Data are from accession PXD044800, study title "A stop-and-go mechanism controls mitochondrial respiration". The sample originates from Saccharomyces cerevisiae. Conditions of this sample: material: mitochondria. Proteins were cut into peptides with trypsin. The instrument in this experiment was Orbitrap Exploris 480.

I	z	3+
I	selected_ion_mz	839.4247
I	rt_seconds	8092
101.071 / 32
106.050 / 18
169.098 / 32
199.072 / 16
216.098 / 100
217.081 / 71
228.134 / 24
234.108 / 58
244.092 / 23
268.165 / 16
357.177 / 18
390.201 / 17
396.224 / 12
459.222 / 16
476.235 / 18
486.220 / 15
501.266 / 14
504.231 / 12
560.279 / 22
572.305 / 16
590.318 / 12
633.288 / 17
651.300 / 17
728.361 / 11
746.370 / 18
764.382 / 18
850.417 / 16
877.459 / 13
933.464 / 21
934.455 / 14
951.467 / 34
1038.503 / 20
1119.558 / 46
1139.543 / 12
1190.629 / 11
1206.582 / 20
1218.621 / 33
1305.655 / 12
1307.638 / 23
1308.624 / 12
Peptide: SSSIEFLLTSPPAVHSFNTPAVQS
ID confidence: 0.90
PTMs: none
Chemical formula: C113H174N28O37
From protein: Cytochrome c oxidase subunit 1 (COX1, P00401)
Position in protein: 511-534
Organism: Saccharomyces cerevisiae
Order taken from the database: S1-E5, T9-T19, P20-V22
Peak labels:
  101.07 Q immonium
  106.05 y1
  169.10 internal PA
  216.10 y2-H2O
  217.08 y2-NH3
  228.13 internal VQ
  234.11 y2
  244.09 b3-H2O
  268.17 internal PAV
  357.18 b4-H2O
  390.20 internal IEF
  396.22 internal PAVQ
  476.24 a5
  486.22 b5-H2O
  501.27 y5
  504.23 b5
  633.29 b6-H2O
  651.30 b6
  746.37 b7-H2O
  764.38 b7
  877.46 b8